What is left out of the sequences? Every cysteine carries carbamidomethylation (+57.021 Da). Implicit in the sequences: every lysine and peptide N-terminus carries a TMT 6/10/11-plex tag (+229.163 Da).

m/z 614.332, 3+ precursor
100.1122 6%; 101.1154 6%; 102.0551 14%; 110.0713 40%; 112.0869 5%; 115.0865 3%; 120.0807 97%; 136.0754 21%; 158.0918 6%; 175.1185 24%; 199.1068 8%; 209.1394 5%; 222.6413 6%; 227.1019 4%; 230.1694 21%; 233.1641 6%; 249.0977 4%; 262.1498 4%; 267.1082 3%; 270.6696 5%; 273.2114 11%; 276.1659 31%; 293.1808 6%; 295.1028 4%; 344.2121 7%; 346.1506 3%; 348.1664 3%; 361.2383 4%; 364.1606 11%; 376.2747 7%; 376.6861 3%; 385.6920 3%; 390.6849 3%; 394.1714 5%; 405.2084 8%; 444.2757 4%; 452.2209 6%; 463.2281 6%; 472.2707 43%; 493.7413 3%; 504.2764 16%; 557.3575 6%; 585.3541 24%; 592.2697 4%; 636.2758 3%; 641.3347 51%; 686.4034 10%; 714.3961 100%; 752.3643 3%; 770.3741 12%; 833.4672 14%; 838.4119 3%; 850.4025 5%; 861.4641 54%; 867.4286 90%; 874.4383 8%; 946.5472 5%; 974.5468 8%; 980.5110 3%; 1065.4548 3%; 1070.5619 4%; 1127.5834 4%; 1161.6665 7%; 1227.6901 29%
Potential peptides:
* NQLEFIPEHVETR (prob. 99%)
Monoisotopic mass: 1839.9682 Da | Backbone bonds with an ion: 12 of 12 | Protein's organism: Nematostella vectensis | Neutral mass: 1839.974 Da | Termini: one end was not made by the enzyme | Stretches of unproven order: none
Fragment ions: immonium E at 102.06, immonium H at 110.07, immonium R-NH3 at 112.09, immonium F at 120.08, y1-NH3 at 158.09, y1 at 175.12, internal PE-CO at 199.11, internal PE at 227.10, cleaved tag at 230.17, internal EH-H2O at 249.10, internal EH at 267.11, y2 at 276.17, b1 at 344.21, internal PEH-H2O at 346.15, internal PEH at 364.16, y6-H2O^2 at 376.69, y6^2 at 385.69, y3 at 405.21, a2 at 444.28, internal PEHV at 463.23, b2 at 472.27, y4 at 504.28, a3 at 557.36, b3 at 585.35, internal PEHVE at 592.27, y5 at 641.33, a4 at 686.40, b4 at 714.40, y6-H2O at 752.36, y6 at 770.37, a5 at 833.47, y7-NH3 at 850.40, b5 at 861.46, y7 at 867.43, a6 at 946.55, b6 at 974.55, y8 at 980.51, y9 at 1127.58

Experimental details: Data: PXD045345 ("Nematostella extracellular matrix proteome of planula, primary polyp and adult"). The analysed material came from Nematostella vectensis. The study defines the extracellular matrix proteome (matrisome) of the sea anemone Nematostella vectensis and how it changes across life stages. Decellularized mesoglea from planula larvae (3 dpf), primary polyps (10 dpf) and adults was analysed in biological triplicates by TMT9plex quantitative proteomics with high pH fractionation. Sample details: material: decellularized mesoglea (extracellular matrix). Digested with trypsin. MS/MS acquired on Q Exactive.